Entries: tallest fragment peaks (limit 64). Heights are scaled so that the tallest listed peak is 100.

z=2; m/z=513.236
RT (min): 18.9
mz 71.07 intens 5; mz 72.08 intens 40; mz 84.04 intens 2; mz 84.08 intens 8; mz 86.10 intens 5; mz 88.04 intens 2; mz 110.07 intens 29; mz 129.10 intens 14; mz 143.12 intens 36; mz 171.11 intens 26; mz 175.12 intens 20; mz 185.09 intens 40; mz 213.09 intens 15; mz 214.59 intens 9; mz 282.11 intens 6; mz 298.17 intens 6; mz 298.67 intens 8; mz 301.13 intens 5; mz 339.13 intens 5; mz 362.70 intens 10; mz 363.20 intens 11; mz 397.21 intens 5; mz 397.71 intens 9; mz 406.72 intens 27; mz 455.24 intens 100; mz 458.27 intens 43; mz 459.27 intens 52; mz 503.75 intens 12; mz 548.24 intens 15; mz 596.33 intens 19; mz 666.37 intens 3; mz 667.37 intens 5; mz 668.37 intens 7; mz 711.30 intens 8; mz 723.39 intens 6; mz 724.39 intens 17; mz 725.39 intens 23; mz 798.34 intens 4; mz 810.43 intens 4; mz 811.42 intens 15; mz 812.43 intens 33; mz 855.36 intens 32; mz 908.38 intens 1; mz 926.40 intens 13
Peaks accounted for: 175.12 = y(1) +R; 548.24 = y(5); 711.30 = y(6) +Y; 798.34 = y(7) +S; 855.36 = y(8) +G; 926.40 = y(9) +A; 171.11 = b(2) +VA; 908.38 = y(9)-H2O; 143.12 = a(2); 72.08 = imm V; 88.04 = imm D
Best candidate: VAGSYDGNSR
P(correct): 99%
Molecular formula: C41H64N14O17; Matched intensity: 26%; Bonds covered: 6 of 9; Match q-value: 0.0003; Taxon: Mus musculus; Observed mass: 1024.457 Da
Likely co-fragmented peptide: DPSGAHPSVR (2+, m/z 511.75): 213.09 = b(2); 458.27 = y(4); 666.37 = y(6); 723.39 = y(7); 810.43 = y(8)

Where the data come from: Biological source: Mus musculus. Sample details: material: nuclear extract; extract: GFP-trap immunoprecipitate. Digestion of the proteins employed trypsin. The instrument in this experiment was Q Exactive HF-X; ions were fragmented by HCD.